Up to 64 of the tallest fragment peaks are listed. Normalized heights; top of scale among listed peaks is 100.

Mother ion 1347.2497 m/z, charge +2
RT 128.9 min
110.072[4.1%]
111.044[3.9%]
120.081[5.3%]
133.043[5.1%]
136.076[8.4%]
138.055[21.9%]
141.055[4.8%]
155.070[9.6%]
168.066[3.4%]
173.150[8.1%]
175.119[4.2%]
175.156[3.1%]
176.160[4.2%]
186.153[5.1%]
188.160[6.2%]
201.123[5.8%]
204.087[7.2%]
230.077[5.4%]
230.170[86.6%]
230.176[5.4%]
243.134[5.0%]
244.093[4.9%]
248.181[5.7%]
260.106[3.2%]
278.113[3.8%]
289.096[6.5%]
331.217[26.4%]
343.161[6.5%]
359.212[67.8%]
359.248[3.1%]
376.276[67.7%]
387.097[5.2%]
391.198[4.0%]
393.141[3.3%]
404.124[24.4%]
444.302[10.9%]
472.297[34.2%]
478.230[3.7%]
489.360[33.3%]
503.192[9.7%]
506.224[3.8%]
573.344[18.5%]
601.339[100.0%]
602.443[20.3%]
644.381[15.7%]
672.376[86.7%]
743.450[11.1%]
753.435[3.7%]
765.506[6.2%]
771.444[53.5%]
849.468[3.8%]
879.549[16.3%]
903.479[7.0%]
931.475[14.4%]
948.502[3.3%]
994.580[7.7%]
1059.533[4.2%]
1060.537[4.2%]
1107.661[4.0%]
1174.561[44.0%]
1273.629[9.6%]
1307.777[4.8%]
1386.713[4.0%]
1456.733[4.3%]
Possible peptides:
1. [+229.1629]-ELEAVC[+57.0215]QDVLSLLDNYLIK[+229.1629] | very strong
Modified residues: a TMT 6/10/11-plex tag on the N-terminus, carbamidomethylation on C6 and a TMT 6/10/11-plex tag on K19; Calculated monoisotopic mass: 2692.4763 Da; Error: +3.2 ppm; Bonds covered: 17 of 18; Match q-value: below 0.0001; Protein: 14-3-3 protein gamma (YWHAG, P61981); Stretches of unproven order: S11-L12
Assigned peaks:
- imm(C(cam)), 133.04
- imm(Y), 136.08
- LS internal, 201.12
- DN internal, 230.08
- whole tag, 230.17
- LE internal, 243.13
- QD internal, 244.09
- VC[+57.0215] internal, 260.11
- NY internal, 278.11
- C[+57.0215]Q internal, 289.10
- a1, 331.22
- QDV internal, 343.16
- b1, 359.21
- y1-NH3, 359.25
- y1, 376.28
- NYL internal, 391.20
- DNY internal, 393.14
- C[+57.0215]QD internal, 404.12
- a2, 444.30
- b2, 472.30
- y2, 489.36
- VC[+57.0215]QD internal, 503.19
- LDNY internal, 506.22
- a3, 573.34
- b3, 601.34
- y3, 602.44
- a4, 644.38
- b4, 672.38
- a5, 743.45
- b5-H2O, 753.44
- y4, 765.51
- b5, 771.44
- y5, 879.55
- a6, 903.48
- b6, 931.48
- y6, 994.58
- b7, 1059.53
- b7 13C, 1060.54
- y7, 1107.66
- b8, 1174.56
- b9, 1273.63
- y9, 1307.78
- b10, 1386.71

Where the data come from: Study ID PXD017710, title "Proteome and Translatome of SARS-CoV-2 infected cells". The biological material was derived from Homo sapiens. Experimental condition: run type: fraction series; material: cells; fraction: 6. Cleavage enzyme: trypsin. Fragmentation was carried out by HCD, with Q Exactive HF as the instrument.